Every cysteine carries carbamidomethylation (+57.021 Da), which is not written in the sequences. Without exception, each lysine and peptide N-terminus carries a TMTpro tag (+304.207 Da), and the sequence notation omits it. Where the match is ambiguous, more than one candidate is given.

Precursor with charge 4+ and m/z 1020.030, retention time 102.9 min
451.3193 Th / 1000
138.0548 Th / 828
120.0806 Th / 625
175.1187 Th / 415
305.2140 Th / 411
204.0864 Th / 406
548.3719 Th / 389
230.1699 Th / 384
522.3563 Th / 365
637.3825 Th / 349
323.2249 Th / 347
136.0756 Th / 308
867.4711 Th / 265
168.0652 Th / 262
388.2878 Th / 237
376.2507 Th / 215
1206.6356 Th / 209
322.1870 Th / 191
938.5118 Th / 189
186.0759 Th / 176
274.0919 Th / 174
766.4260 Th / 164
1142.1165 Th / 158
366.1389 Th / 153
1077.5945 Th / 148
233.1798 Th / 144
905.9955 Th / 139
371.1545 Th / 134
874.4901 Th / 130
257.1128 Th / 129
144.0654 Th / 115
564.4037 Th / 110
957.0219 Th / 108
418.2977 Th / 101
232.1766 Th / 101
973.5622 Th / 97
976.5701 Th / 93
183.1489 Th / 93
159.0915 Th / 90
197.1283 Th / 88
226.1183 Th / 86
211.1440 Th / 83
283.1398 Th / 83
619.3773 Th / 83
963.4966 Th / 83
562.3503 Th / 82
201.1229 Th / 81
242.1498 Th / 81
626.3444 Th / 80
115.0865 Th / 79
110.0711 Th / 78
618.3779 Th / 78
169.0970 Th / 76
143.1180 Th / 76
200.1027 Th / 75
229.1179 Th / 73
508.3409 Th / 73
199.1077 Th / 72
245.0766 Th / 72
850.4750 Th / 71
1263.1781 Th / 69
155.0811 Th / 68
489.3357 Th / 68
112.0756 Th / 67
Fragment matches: 305.2140 cleaved tag, 376.2507 b1, 451.3193 y1, 489.3357 b2, 522.3563 y2, 618.3779 b3, 619.3773 y3-H2O, 637.3825 y3, 766.4260 y4, 867.4711 y5, 874.4901 b5, 905.9955 b10^2+, 938.5118 y6, 973.5622 b6
Top hit: ALEQQVEEM[Oxidation]KTQLEELEDELQATEDAK as its M+1 isotope
Confidence: 75%
Close rivals: ALEQQVEEM[Oxidation]KTQ[Deamidated]LEELEDELQATEDAK - 15%; other - 10%
A deamidated peptide is hard to tell from a heavier isotope of the unmodified one.

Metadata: Material from Homo sapiens was analysed. Protease for the digest: trypsin. Which instrument and fragmentation? Orbitrap Exploris 480 and HCD.